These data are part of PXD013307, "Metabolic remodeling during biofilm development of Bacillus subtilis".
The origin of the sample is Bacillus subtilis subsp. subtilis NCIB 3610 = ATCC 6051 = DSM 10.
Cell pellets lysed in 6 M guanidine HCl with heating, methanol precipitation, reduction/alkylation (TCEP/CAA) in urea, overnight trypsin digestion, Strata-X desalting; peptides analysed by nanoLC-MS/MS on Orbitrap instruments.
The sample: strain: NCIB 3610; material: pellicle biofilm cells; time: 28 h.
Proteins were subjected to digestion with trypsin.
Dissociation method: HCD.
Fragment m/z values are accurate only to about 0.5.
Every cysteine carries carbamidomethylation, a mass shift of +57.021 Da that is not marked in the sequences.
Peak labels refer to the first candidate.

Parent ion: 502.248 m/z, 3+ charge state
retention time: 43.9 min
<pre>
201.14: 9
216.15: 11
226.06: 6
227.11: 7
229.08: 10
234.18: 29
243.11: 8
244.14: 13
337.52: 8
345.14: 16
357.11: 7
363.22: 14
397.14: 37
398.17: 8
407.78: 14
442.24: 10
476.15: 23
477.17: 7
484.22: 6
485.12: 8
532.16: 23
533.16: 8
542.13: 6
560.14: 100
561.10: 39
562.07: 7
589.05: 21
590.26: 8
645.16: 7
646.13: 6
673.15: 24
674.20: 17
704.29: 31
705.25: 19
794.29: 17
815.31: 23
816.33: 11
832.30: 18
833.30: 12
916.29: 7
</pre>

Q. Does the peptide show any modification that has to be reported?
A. Negative.

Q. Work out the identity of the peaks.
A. 216.15 [y2-H2O] | 234.18 [y2] | 345.14 [y3-H2O] | 363.22 [y3] | 397.14 [b4] | 398.17 [b4 iso1] | 407.78 [y7-H2O^2] | 476.15 [y4] | 477.17 [y4 iso1] | 532.16 [a5] | 542.13 [b5-H2O] | 560.14 [b5] | 561.10 [b5 iso1] | 589.05 [y5] | 673.15 [b6] | 704.29 [y6] | 815.31 [y7-NH3] | 816.33 [y7-NH3 iso1] | 832.30 [y7] | 833.30 [y7 iso1] | 916.29 [b8]

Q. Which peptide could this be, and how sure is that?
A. HGSDYLQDLLESK
Conf.: 99%
Not ruled out: none found